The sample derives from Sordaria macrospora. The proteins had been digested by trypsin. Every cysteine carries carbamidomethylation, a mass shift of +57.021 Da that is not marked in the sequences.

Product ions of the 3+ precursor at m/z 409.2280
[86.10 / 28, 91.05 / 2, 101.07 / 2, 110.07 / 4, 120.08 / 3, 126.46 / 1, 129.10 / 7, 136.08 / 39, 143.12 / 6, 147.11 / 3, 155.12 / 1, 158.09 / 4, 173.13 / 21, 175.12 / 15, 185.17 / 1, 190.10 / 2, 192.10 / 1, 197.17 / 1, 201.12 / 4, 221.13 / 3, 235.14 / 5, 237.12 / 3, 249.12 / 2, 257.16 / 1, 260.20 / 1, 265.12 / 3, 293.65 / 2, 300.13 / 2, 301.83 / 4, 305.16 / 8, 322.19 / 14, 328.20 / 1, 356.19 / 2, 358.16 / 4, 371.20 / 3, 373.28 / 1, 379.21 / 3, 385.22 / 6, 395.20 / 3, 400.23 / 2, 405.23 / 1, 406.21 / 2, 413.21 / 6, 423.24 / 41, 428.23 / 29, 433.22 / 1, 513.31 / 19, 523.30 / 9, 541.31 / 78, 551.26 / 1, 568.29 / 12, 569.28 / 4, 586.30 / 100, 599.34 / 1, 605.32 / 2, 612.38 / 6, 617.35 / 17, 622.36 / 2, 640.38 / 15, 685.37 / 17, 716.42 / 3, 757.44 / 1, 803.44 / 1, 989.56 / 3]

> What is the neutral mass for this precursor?
With 1.00728 as the proton mass, (m/z − 1.00728) × 3 = 1224.662 Da.

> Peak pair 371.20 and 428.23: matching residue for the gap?
The spacing comes out at 57.03. That corresponds to glycine (G), residue mass 57.02.

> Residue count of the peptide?
The peptide has 12 residues.

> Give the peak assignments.
immonium L/I 86.10; immonium F 120.08; immonium Y 136.08; y1-NH3 158.09; y1 175.12; int. TF-CO 221.13; int. YT-CO 237.12; int. TF 249.12; int. YT 265.12; y4^2+ 293.65; y2-NH3 305.16; y2 322.19; b5 371.20; a6 400.23; y3-H2O 405.23; y3-NH3 406.21; y3 423.24; b6 428.23; a7 513.31; b7-H2O 523.30; b7 541.31; y4-H2O 568.29; y4 586.30; a8 612.38; b8-H2O 622.36; b8 640.38; y5 685.37; b9 803.44

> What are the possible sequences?
KGGAGGLVYTFR
Reliability: almost certain, 99%
Next best: none close

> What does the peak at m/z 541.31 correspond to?
The ion b7 accounts for m/z 541.31: the first 7 residues (KGGAGGL), charge 1+.

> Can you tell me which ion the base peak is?
The peak at m/z 586.30 is assigned to y4, which represents the last 4 residues (YTFR), charge 1+.